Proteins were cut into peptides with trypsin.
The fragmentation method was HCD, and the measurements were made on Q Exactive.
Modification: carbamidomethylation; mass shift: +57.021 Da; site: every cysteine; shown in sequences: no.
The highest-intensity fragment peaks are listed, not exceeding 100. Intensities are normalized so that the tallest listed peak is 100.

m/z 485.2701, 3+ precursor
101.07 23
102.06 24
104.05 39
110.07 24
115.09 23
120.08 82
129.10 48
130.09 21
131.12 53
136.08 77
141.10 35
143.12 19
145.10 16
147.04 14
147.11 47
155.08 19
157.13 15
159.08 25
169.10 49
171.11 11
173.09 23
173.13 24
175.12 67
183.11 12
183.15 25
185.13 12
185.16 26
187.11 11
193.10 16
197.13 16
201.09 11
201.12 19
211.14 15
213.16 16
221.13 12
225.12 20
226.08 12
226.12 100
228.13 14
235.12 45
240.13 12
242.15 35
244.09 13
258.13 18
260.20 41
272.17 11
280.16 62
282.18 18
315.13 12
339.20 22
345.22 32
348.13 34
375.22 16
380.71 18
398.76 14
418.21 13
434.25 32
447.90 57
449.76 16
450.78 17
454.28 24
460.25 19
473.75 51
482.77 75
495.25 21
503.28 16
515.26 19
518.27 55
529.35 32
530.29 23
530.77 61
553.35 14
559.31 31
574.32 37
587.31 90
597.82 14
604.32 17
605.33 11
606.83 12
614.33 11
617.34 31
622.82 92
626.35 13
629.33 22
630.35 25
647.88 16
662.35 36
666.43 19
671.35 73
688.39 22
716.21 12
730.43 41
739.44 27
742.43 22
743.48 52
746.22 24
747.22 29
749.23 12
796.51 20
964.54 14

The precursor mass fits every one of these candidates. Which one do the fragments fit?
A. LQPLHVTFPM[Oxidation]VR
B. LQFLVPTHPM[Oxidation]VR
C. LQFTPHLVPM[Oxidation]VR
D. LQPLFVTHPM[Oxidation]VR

C, peptide LQFTPHLVPM[Oxidation]VR. Match counts for b and y ions: 5 for A, 4 for B, 9 for C and 5 for D.

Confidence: almost certain, 99%
Marked peaks: 101.07 is immonium Q | 104.05 is immonium M | 110.07 is immonium H | 120.08 is immonium F | 175.12 is y1+ | 225.12 is b2-NH3+ | 242.15 is b2+ | 434.25 is y7++ | 450.78 is y8-CH4SO++ | 454.28 is y4-CH4SO+ | 482.77 is y8++ | 518.27 is y4+ | 553.35 is y5-CH4SO+ | 597.82 is y10-H2O++ | 606.83 is y10++ | 617.34 is y5+ | 662.35 is y11-NH3++ | 730.43 is y6+ | 964.54 is y8+